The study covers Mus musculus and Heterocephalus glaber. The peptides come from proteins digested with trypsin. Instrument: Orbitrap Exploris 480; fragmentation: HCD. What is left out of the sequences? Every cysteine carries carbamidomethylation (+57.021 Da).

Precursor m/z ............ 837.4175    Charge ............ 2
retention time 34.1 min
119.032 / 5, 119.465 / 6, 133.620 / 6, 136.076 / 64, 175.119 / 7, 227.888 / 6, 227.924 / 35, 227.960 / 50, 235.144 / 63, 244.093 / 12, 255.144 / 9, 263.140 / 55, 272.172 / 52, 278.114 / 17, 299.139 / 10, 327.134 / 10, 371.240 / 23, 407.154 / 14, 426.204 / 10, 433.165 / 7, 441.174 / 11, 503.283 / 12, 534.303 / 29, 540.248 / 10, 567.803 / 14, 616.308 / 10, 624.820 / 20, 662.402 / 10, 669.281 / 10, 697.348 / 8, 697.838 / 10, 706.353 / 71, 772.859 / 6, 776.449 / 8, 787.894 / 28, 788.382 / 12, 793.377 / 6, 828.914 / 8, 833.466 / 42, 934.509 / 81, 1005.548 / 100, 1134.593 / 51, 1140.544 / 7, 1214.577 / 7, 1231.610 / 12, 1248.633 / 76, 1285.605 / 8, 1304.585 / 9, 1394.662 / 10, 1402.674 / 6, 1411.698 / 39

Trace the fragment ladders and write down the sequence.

The neutral mass calculated from the precursor m/z 837.4175 and charge 2+ is 1672.820 Da.

From the C-terminus, the y series, with water plus one proton (19.018) as its origin:
y1 175.119: +156.101 = R
y2 272.172: +97.053 = P
y3 371.240: +99.068 = V
y4 534.303: +163.063 = Y
y5 662.402: +128.099 = K
y6 776.449: +114.047 = N
y7 833.466: +57.017 = G
y8 934.509: +101.043 = T
y9 1005.548: +71.039 = A
y10 1134.593: +129.045 = E
y11 1248.633: +114.040 = N
y12 1411.698: +163.065 = Y
Whole peptide (MH+) minus the last y ion: 262.13 = a gap that could be V + Y

Stepping through the b ions from the N-terminus, beginning from a proton (1.007):
b2 263.140: +262.133 = a gap that could be V + Y
b3 426.204: +163.064 = Y
b4 540.248: +114.044 = N
b5 669.281: +129.033 = E
b ion 1140.544: +471.263 = a stretch that the mass alone does not identify
b ion 1402.674: +262.130 = a gap that could be V + Y
Taking water and the last b ion from MH+ leaves 253.14 = a gap that could be P + R

Combined: <262.133>YNEATGNKYVPR. These steps give only the mass of each gap.

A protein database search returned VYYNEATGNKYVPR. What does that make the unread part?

Gap 262.133 -> VY (262.132)
The whole peptide comes to 1672.821 Da, against 1672.820 measured.

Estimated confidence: 0.99
Peaks accounted for:
1005.548 → y9
934.509 → y8
1248.633 → y11
706.353 → y12 2+
136.076 → immonium Y
235.144 → a2
263.140 → b2
272.172 → y2
1134.593 → y10
833.466 → y7
1411.698 → y12
534.303 → y4
787.894 → y13 2+
371.240 → y3
624.820 → y11 2+
278.114 → YN internal
407.154 → YNE internal
567.803 → y10 2+
244.093 → NE internal
1231.610 → y11-NH3
503.283 → y9 2+
616.308 → y11-NH3 2+
669.281 → b5
327.134 → YY internal
697.838 → y12-NH3 2+
540.248 → b4
299.139 → YY-CO internal
426.204 → b3
662.402 → y5
1394.662 → y12-NH3
255.144 → y2-NH3
1285.605 → b11-H2O
776.449 → y6
697.348 → y12-H2O 2+
828.914 → p-NH3 2+
175.119 → y1
1140.544 → b10
1402.674 → b12